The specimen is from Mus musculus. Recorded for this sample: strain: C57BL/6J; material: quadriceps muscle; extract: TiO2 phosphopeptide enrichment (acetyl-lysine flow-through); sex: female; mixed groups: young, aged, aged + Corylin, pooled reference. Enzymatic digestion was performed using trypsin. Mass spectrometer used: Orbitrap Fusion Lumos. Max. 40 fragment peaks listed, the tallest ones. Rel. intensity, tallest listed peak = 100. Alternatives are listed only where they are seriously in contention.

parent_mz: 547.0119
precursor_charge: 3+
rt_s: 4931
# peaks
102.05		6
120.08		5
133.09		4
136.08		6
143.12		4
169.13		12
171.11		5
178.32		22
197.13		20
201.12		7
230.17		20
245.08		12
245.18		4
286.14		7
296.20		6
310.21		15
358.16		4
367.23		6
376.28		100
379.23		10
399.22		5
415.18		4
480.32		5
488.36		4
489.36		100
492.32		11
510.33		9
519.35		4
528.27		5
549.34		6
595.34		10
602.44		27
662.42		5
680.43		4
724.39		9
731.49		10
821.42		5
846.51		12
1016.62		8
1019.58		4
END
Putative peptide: ISLPVIGLDELLK[TMT6plex] (99%)
Precursor error: -1.9 ppm
Matched intensity: 85%
Backbone bonds with an ion: 9 of 12
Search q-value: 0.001
Organism: Mus musculus
Precursor neutral mass: 1638.014 Da
Assignments: [(376.28, "y1"), (489.36, "y2"), (245.18, "y2++"), (602.44, "y3"), (731.49, "y4"), (846.51, "y5"), (1016.62, "y7"), (201.12, "b2"), (510.33, "b5"), (680.43, "b7"), (296.20, "b3-H2O"), (492.32, "b5-H2O"), (662.42, "b7-H2O"), (1019.58, "b10-H2O"), (143.12, "internal IG-CO"), (169.13, "internal PV-CO"), (171.11, "internal IG"), (197.13, "internal PV"), (245.08, "internal DE"), (286.14, "internal GLD"), (310.21, "internal LPV"), (358.16, "internal LDE"), (367.23, "internal PVIG"), (399.22, "internal IGLD"), (415.18, "internal GLDE"), (480.32, "internal PVIGL"), (595.34, "internal PVIGLD"), (102.05, "imm. E"), (230.17, "cleaved tag")]